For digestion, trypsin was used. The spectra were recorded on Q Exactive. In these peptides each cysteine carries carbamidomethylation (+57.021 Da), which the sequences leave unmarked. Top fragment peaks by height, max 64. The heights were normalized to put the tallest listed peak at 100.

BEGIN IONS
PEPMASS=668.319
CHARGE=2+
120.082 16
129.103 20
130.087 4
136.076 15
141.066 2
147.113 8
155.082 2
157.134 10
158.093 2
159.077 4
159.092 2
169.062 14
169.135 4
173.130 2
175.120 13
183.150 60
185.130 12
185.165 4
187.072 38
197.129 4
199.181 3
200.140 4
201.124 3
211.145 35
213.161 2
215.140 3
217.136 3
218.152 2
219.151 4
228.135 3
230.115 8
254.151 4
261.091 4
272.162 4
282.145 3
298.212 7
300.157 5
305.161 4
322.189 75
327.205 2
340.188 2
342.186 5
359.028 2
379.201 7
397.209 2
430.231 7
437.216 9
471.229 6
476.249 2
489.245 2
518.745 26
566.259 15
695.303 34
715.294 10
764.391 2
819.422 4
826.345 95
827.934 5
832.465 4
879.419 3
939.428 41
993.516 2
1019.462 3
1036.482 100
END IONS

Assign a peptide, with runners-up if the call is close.
EGLPLMEEDFR
Confidence: 99%
Could also be: none close

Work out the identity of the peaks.
120.082: imm F, 158.093: y1-NH3, 159.077: a2, 169.062: b2-H2O, 175.120: y1, 183.150: int(LP-CO), 187.072: b2, 211.145: int(LP), 261.091: int(ME), 272.162: a3, 282.145: b3-H2O, 300.157: b3, 305.161: y2-NH3, 322.189: y2, 342.186: int(PLM), 379.201: b4-H2O, 397.209: b4, 437.216: y3, 471.229: int(PLME), 518.745: y8++, 566.259: y4, 695.303: y5, 826.345: y6, 939.428: y7, 1019.462: y8-NH3, 1036.482: y8

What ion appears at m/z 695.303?
What appears at m/z 695.303 is y5, namely the last 5 residues (EEDFR), charge 1+.

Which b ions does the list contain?
b2, b3 and b4.